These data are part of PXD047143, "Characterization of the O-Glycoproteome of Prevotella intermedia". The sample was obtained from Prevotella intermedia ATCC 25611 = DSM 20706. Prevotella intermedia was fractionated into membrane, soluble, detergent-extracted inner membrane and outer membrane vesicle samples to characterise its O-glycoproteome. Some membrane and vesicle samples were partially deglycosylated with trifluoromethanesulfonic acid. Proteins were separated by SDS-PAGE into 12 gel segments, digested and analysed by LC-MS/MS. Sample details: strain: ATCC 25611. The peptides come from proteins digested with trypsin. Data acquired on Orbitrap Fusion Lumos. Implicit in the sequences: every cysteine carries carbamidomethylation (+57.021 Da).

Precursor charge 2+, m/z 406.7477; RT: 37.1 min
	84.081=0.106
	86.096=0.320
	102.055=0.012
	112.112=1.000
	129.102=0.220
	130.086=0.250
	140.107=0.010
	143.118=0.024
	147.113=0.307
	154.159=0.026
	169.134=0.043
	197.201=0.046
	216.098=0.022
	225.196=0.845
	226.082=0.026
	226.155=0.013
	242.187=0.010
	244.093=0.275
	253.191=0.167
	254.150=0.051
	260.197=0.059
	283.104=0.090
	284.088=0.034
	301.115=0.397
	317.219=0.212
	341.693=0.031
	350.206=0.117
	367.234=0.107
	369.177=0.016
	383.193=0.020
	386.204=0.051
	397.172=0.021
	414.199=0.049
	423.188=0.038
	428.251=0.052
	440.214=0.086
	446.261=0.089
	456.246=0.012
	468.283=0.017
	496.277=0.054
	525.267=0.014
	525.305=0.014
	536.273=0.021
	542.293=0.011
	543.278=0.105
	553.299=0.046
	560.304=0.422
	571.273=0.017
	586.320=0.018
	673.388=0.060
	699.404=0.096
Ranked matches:
1) [Delta:H(2)C(2)]-LLNEGIK 80%
Observed mass: 811.481 Da
Identified fragments: a1+ 112.11, a2+ 225.20, y5+ 560.30, int NEG 301.12, imm. L/I 86.10, y1+ 147.11, int NE 244.09, y1-NH3+ 130.09, y1-H2O+ 129.10, y3+ 317.22, b2+ 253.19, b3-NH3+ 350.21, b3+ 367.23, imm. K-NH3 84.08, y5-NH3+ 543.28, int NEG-H2O 283.10, y4+ 446.26, y6+ 673.39, y2+ 260.20, b4+ 496.28, y4-H2O+ 428.25, int LNEG 414.20, b5+ 553.30, int NE-H2O 226.08, int NE-CO 216.10, b5-NH3+ 536.27, a4+ 468.28, a5+ 525.31, imm. E 102.06, y5-H2O+ 542.29, y2-H2O+ 242.19, b1+ 140.11